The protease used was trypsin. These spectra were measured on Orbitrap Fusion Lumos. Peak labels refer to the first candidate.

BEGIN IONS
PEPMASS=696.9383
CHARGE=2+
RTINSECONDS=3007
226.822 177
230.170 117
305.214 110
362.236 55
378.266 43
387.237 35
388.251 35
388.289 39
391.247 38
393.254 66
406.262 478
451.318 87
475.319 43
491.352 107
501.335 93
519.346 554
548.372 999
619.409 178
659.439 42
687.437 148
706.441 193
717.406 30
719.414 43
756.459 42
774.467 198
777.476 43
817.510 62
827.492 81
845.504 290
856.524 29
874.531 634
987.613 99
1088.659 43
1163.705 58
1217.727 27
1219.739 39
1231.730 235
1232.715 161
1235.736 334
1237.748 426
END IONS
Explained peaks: 451.318 y1 +K(tmtpro) | 548.372 y2 +P | 619.409 y3 +A | 706.441 y4 +S | 777.476 y5 +A | 874.531 y6 +P | 987.613 y7 +L | 406.262 b1 +(tmtpro)-T | 519.346 b2 +L | 687.437 b4 +PA | 774.467 b5 +S | 845.504 b6 +A | 856.524 y6-H2O | 501.335 b2-H2O | 756.459 b5-H2O | 827.492 b6-H2O | 378.266 a1 | 491.352 a2 | 659.439 a4 | 817.510 a6 | 305.214 tag ion
Peptide: (tmtpro)-TLPASAPK(tmtpro) (confidence 99%)
Chemical formula: C51[13C]14H111N11[15N]4O17; Mass error: -0.9 ppm; Explained intensity: 69%; Neutral mass: 1391.862 Da; Residues whose order the peaks leave open: none